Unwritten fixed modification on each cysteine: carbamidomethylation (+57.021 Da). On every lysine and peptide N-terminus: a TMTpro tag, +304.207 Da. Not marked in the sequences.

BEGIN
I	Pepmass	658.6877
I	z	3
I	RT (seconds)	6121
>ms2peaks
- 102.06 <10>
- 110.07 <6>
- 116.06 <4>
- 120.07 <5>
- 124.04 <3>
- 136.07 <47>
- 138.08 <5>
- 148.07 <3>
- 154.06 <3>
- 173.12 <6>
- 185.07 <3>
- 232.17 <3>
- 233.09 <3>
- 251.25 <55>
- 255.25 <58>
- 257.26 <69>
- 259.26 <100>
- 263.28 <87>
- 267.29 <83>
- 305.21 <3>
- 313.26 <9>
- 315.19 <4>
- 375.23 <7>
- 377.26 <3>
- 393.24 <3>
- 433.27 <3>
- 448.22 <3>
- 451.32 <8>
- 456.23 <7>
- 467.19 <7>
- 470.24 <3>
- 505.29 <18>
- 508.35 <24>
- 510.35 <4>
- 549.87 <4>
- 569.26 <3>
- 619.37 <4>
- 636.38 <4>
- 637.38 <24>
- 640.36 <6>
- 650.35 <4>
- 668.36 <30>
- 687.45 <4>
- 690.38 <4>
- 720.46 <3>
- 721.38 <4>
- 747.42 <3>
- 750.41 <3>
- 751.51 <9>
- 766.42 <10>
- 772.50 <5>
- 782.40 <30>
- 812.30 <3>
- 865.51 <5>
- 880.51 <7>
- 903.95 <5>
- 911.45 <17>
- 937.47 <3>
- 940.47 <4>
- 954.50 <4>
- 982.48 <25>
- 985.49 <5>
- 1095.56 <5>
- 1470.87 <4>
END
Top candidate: AEYNEALLEEGK 90%
Mods: only the fixed ones
Formula: C75[13C]14H142N16[15N]4O29
Theoretical neutral mass: 1973.0603 Da
Mass error: -9.6 ppm
Bonds covered: 10 of 11
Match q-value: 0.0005
Precursor neutral mass: 1973.041 Da
Annotated peaks: 102.06 (E immonium); 136.07 (Y immonium); 305.21 (cleaved tag); 451.32 (y1); 505.29 (b2); 508.35 (y2); 619.37 (y3-18); 637.38 (y3); 640.36 (a3); 650.35 (b3-18); 668.36 (b3); 766.42 (y4); 782.40 (b4); 911.45 (b5); 982.48 (b6); 1095.56 (b7)

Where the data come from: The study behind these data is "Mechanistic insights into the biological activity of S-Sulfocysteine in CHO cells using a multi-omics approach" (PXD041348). The sample was prepared from Cricetulus griseus. Sample details: run type: fraction series; strain: CHO-K1 GS; material: cells; extract: tryptic peptides, high pH reversed-phase fraction; fraction: fraction 1. The peptides come from proteins digested with trypsin. MS instrument: timsTOF Pro.